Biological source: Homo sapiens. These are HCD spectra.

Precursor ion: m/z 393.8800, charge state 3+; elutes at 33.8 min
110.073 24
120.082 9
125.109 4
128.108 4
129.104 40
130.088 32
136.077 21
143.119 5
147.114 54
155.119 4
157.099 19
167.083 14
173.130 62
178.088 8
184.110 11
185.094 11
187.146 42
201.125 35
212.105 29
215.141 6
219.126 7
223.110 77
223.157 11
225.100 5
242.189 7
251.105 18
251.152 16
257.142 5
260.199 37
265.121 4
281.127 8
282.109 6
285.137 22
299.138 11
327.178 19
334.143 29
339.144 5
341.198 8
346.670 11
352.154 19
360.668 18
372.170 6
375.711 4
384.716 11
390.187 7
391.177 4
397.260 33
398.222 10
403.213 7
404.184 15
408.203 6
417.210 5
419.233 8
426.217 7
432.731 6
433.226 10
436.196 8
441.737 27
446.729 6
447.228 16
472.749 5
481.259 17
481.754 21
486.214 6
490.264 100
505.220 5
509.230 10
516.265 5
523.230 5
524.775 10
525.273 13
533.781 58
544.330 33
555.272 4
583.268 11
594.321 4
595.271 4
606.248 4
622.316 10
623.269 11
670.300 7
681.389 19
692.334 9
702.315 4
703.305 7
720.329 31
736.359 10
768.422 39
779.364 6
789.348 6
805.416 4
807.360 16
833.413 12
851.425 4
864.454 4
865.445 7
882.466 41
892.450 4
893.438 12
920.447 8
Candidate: ISPNSHFHIK
Chance of being right: 90%
Molecular formula: C54H82N16O14
Theoretical neutral mass: 1178.6196 Da
Matched intensity: 67%
Bond coverage: 9 of 9
Protein: Protocadherin beta-11 (PCDHB11, Q9Y5F2)
Protein's organism: Homo sapiens
Observed mass: 1178.618 Da
Ion assignments: y8++ = 490.264, a2 = 173.130, y9++ = 533.781, y1 = 147.114, y7 = 882.466, y1-H2O = 129.104, y6 = 768.422, y2 = 260.199, b2 = 201.125, y3 = 397.260, y4 = 544.330, y1-NH3 = 130.088, int. PNSHFH = 720.329, int. PN = 212.105, y7++ = 441.737, Imm-H = 110.073, int. HF = 285.137, y8-NH3++ = 481.754, y8+++ = 327.178, y5 = 681.389, int. SP-CO = 157.099, y8-H2O++ = 481.259, int. HI = 251.152, int. SP-H2O = 167.083, y9-H2O++ isotope = 525.273, int. PN-CO = 184.110, y6++ = 384.716, int. HI-CO = 223.157, int. SP = 185.094, int. PNSHF = 583.268, int. SPN = 299.138, y9-H2O++ = 524.775, int. SHFH = 509.230, int. FHI = 398.222, y7-NH3++ = 433.226, Imm-F = 120.082, b8 = 920.447, int. PNSH = 436.196, int. SPN-H2O = 281.127, y5++ = 341.198, y7-NH3 = 865.445, y2-H2O = 242.189, int. SHF = 372.170, y7-H2O++ = 432.731, int. NSHF = 486.214, int. NSH = 339.144, int. HF-CO = 257.142, int. SH = 225.100, y7-H2O = 864.454, a8 = 892.450, y6-H2O++ = 375.711